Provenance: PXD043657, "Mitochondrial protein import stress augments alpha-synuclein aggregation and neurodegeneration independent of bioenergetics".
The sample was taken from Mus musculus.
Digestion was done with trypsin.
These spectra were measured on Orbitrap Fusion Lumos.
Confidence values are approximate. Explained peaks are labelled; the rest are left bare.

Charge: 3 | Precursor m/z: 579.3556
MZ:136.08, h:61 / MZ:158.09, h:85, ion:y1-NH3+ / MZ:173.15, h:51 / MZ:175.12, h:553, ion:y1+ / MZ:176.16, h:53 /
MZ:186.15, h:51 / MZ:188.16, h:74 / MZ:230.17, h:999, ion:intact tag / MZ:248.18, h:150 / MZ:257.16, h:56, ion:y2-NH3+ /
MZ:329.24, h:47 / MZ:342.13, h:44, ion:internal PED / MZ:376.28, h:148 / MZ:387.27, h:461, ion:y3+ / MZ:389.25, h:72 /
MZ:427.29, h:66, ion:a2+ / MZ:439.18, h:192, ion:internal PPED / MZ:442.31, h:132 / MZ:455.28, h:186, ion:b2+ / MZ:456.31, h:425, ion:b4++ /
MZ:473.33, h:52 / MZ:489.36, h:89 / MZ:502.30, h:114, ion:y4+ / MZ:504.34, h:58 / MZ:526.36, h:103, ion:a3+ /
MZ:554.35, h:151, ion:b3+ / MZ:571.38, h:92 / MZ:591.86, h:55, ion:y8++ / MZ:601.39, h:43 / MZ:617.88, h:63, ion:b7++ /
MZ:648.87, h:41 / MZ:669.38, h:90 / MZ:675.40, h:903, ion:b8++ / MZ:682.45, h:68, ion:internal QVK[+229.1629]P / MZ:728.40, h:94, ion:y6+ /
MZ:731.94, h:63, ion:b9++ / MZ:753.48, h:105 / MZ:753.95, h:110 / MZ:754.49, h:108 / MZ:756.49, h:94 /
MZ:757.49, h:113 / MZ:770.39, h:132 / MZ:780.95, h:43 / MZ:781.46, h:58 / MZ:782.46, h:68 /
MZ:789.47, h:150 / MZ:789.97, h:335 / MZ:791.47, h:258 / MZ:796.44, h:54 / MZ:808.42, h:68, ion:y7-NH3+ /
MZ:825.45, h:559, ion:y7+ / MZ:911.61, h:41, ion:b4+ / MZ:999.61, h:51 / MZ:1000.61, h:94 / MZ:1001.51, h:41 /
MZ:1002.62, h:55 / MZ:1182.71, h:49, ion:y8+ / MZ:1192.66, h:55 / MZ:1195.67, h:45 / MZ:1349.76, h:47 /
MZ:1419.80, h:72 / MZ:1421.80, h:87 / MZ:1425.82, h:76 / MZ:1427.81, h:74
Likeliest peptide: [+229.1629]-PQVK[+229.1629]PPEDIVR
Confidence: 99%
Elemental formula: C73[13C]8H136N18[15N]2O21
Precursor error: +3.0 ppm
Bonds covered: 8 of 10
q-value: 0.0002
Source protein: Tight junction protein 1 (Tjp1, P39447)
Position in protein: 1331-1341
Protein's organism: Mus musculus
Observed mass: 1735.045 Da
Order not shown by the fragments: P1-Q2, P6-E7